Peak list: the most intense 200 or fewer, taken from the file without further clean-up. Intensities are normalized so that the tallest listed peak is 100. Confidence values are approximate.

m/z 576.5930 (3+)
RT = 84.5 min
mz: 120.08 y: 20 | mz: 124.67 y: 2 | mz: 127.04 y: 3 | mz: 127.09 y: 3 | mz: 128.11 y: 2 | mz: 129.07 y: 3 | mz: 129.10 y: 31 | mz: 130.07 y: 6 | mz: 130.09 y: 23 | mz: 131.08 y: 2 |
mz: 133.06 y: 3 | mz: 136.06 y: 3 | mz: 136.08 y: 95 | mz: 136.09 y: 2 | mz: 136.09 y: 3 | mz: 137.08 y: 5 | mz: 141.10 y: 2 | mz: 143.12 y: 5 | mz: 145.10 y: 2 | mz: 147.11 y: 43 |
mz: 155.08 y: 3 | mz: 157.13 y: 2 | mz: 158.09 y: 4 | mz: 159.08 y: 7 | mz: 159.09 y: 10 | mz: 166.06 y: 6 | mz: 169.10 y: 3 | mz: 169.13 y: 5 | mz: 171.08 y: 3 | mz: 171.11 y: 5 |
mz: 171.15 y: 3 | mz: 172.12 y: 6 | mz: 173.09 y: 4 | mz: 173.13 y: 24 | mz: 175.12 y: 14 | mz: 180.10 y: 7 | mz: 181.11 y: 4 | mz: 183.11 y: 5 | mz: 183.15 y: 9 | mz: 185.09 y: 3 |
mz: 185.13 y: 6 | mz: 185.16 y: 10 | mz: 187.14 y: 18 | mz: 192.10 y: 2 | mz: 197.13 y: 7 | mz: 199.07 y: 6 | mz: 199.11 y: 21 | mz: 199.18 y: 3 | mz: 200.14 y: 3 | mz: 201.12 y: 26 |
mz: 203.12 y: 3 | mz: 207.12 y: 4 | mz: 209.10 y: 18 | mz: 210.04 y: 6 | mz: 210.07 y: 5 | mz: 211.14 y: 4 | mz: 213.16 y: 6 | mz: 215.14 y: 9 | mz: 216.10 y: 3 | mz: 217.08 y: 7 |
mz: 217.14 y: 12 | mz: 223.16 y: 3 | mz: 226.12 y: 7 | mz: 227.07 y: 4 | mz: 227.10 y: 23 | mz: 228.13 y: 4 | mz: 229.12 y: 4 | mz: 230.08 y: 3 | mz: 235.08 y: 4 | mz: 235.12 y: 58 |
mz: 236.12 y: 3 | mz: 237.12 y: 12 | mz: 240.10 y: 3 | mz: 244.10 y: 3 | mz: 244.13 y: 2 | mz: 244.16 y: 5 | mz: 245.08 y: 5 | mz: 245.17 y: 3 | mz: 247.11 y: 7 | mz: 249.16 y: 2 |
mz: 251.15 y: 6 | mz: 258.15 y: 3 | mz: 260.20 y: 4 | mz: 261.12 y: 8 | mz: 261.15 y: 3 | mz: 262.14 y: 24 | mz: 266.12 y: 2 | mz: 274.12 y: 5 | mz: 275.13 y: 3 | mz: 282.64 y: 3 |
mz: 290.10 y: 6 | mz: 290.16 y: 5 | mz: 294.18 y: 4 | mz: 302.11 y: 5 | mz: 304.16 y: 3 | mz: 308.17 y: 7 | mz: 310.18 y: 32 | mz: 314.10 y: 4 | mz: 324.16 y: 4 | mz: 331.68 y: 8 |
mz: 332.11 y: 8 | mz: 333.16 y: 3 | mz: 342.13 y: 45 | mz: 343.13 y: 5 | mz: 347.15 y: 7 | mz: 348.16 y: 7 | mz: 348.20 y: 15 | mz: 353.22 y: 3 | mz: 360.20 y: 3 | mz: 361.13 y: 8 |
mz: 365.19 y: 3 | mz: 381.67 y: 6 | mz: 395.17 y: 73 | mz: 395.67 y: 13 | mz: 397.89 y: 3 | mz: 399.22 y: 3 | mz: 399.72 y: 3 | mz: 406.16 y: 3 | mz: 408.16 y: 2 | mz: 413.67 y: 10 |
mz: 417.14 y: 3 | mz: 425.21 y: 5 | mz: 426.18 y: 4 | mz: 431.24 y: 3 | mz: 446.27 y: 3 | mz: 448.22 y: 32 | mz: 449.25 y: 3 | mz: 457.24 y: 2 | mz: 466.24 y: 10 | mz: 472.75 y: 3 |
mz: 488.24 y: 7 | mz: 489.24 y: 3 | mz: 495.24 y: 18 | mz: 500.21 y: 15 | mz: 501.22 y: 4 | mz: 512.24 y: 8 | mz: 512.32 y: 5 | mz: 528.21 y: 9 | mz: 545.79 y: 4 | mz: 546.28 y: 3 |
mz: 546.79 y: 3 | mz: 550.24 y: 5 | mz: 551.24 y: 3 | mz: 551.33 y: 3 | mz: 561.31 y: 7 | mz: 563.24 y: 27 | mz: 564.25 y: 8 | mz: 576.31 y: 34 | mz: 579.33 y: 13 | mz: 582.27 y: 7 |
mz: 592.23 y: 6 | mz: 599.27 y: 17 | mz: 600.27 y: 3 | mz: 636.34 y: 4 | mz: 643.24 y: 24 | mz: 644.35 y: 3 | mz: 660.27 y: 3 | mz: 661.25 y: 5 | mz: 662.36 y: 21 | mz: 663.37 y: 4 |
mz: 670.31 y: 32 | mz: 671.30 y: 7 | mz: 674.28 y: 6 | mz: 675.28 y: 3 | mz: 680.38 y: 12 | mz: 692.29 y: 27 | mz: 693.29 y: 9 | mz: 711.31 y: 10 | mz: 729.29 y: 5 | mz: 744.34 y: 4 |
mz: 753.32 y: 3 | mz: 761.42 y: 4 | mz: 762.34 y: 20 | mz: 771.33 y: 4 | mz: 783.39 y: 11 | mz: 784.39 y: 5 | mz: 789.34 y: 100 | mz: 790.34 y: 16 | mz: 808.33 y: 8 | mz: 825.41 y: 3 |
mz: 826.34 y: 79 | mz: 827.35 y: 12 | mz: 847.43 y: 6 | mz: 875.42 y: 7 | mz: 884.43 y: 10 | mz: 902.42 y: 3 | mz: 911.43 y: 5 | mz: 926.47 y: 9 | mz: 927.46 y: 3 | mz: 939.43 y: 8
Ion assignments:
- y1 +K, 147.11
- y2 +D, 262.14
- y3 +W, 448.22
- y4 +D, 563.24
- y5 +E, 692.29
- y6 +P, 789.34
- y6(2+), 395.17
- y7 +I, 902.42
- b2 +PH, 235.12
- b3 +L, 348.20
- b4 +M[Oxidation], 495.24
- b5 +S, 582.27
- b6 +E, 711.31
- b7 +D, 826.34
- b7(2+), 413.67
- b8 +I, 939.43
- y1-H2O, 129.10
- y1-NH3, 130.09
- y2-H2O, 244.13
- y3-NH3(2+), 216.10
- y5-H2O, 674.28
- y6-H2O, 771.33
- b4-CH4SO, 431.24
- b5-H2O(2+), 282.64
- b6-H2O(2+), 347.15
- b7-CH4SO, 762.34
- b7-H2O, 808.33
- b8-CH4SO, 875.42
- a2, 207.12
- a8, 911.43
- SED-H2O internal, 314.10
- SED internal, 332.11
- PED internal, 342.13
- DWD internal, 417.14
- PEDWD internal, 643.24
- immonium W, 159.09
- b2 13C, 236.12
- y6(2+) 13C, 395.67
- y4 13C, 564.25
- y5-H2O 13C, 675.28
- y5 13C, 693.29
- y6 13C, 790.34
- b7 13C, 827.35
Match: PHLM[Oxidation]SEDIPEDWDK (near certain)
PTMs: oxidation on M4
Matched intensity: 44%
Cleavages seen: 12 of 13
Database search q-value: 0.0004
Species: Caenorhabditis elegans

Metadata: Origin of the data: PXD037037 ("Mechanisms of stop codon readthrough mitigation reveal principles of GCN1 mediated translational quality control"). The study's record names Caenorhabditis elegans and Homo sapiens. Worm lysates were used for GFP-Trap or UV-crosslinked biotinylated-probe mRNA pull-down. Bound proteins were digested on-bead with the iST kit (trypsin) and measured label-free on a Q Exactive HF. Protein digestion was performed with trypsin. Peptides were fragmented with HCD and the spectra were recorded on Q Exactive HF.